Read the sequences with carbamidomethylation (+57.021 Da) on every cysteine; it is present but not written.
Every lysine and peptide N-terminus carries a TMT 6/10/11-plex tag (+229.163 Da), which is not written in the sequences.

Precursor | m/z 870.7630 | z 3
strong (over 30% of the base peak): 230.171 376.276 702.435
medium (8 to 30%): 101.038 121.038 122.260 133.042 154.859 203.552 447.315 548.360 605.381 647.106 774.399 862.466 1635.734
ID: NKDDNEECGDICPGTAK
How sure: 90%
Close rivals: none close
Modifications: only the fixed ones
Error: +0.1 ppm
Bonds covered: 7 of 16
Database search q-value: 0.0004
Organism: Homo sapiens
Cleavage: one end was not made by the enzyme
Fragment ions:
- immonium C(cam), 133.042
- intact tag, 230.171
- y1, 376.276
- y2, 447.315
- y3, 548.360
- y4, 605.381
- y5, 702.435
- y6, 862.466
- b10, 1635.734

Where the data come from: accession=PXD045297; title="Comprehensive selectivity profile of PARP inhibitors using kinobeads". Origin (species): Homo sapiens. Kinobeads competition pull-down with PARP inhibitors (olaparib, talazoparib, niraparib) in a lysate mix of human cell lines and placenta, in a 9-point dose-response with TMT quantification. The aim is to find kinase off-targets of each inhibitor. Sample conditions: material: lysate mix of HEK293, K-562, HepG2 cells and placenta; method: kinobeads pull-down, TMT labelled. Digestion protease: trypsin.